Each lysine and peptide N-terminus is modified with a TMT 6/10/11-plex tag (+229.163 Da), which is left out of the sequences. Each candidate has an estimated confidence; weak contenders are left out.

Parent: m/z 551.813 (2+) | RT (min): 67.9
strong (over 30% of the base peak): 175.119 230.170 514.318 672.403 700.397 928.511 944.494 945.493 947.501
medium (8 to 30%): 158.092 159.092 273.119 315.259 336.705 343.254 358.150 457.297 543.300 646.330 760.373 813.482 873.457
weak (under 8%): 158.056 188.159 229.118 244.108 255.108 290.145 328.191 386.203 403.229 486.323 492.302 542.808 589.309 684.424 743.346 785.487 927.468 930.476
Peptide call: LNGWLDR (confidence 0.99)
Formula: C47[13C]4H80N13[15N]O13 | Theoretical neutral mass: 1101.6134 Da | Bonds covered: 6 of 6 | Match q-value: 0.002
Peak assignments: y1 at 175.119, cleaved tag at 230.170, b4 at 700.397, b6 at 928.511, b3 at 514.318, a4 at 672.403, y6 at 760.373, b1 at 343.254, W immonium at 159.092, y2-17 at 273.119, a1 at 315.259, b2 at 457.297, b5 at 813.482, y1-17 at 158.092, y5 at 646.330, precursor-17^2 at 543.300, int NGW at 358.150, y3-17 at 386.203, y6-17 at 743.346, y2 at 290.145, precursor-18^2 at 542.808, y3 at 403.229, a3 at 486.323, a5 at 785.487, int GW at 244.108, int LD at 229.118, y4 at 589.309

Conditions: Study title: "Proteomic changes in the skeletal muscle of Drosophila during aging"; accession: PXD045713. Material from Drosophila melanogaster was analysed. Digestion: trypsin. The measurements used Orbitrap Fusion as the mass spectrometer and HCD for fragmentation.